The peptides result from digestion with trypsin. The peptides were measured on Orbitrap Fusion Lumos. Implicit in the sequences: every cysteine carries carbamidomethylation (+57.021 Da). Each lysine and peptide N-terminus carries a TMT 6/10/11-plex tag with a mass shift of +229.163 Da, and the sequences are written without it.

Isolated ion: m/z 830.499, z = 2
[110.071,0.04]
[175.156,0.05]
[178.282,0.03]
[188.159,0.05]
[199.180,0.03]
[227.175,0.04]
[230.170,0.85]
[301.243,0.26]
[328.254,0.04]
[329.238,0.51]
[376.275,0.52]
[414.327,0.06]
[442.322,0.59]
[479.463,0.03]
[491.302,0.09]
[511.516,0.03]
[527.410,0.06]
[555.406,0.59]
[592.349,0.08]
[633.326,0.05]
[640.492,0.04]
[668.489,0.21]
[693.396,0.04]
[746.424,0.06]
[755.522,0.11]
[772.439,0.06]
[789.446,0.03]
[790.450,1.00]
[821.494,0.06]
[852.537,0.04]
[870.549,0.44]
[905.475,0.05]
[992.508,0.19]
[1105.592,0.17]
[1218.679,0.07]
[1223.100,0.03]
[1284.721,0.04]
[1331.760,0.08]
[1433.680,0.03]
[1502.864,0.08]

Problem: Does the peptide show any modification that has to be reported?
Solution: No.

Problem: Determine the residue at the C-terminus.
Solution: Residue: lysine (K).

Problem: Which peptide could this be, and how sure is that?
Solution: VLLISDPTTDK
How sure: 99%

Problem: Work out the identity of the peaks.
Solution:
790.45 → y(5)+
230.17 → cleaved tag
555.41 → b(3)+
442.32 → b(2)+
376.28 → y(1)+
329.24 → b(1)+
870.55 → b(6)+
301.24 → a(1)+
668.49 → b(4)+
992.51 → y(7)+
1105.59 → y(8)+
755.52 → b(5)+
491.30 → y(2)+
1331.76 → y(10)+
592.35 → y(3)+
1218.68 → y(9)+
772.44 → y(5)-H2O+
414.33 → a(2)+
527.41 → a(3)+
821.49 → p-H2O++
905.48 → y(6)+
693.40 → y(4)+
1284.72 → b(10)+
227.18 → int. LL
640.49 → a(4)+
852.54 → b(6)-H2O+
199.18 → int. LL-CO

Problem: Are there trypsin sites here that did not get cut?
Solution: No missed sites.

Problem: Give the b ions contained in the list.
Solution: b1, b2, b3, b4, b5, b6 and b10.

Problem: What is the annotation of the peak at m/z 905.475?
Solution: mz=905.475; ion=y(6)+; description=the last 6 residues (DPTTDK), charge 1+

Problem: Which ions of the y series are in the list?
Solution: y1, y2, y3, y4, y5, y6, y7, y8, y9 and y10.